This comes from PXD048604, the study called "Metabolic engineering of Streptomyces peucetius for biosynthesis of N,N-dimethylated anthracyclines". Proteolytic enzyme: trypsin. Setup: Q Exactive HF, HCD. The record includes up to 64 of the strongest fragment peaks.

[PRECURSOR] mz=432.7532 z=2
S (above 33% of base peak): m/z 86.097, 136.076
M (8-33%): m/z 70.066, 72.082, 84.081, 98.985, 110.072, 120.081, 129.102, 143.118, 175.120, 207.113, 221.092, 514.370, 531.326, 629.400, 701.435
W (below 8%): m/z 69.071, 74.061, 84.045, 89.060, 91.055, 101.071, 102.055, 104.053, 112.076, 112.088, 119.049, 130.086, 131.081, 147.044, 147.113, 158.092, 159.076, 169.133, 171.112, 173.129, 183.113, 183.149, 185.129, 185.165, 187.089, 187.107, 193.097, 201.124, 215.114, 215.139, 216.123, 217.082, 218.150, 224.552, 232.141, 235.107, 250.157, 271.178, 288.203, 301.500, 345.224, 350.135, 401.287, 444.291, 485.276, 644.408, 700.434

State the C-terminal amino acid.
Residue: arginine (R).

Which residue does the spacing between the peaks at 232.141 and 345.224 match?
Between the peaks lies a gap of 113.083, matching leucine or isoleucine (L/I), for which the residue mass is 113.084.

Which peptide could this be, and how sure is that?
1. YGISVLGR (0.99)

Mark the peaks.
175.120 -> y1 | 232.141 -> y2 | 345.224 -> y3 | 444.291 -> y4 | 531.326 -> y5 | 644.408 -> y6 | 701.435 -> y7 | 221.092 -> b2 | 158.092 -> y1-NH3 | 215.114 -> y2-NH3 | 193.097 -> a2 | 143.118 -> internal-GI-CO | 171.112 -> internal-GI | 173.129 -> internal-IS-CO | 183.113 -> internal-IS-H2O | 187.107 -> internal-SV | 201.124 -> internal-IS | 72.082 -> immonium V | 86.097 -> immonium L/I | 112.088 -> immonium R-NH3 | 136.076 -> immonium Y

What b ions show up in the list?
b2.

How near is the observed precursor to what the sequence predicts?
Against the calculated m/z of 432.7505, the error is +6.2 ppm.

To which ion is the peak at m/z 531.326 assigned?
m/z: 531.326 | Ion: y5 | Description: the last 5 residues (SVLGR), charge 1+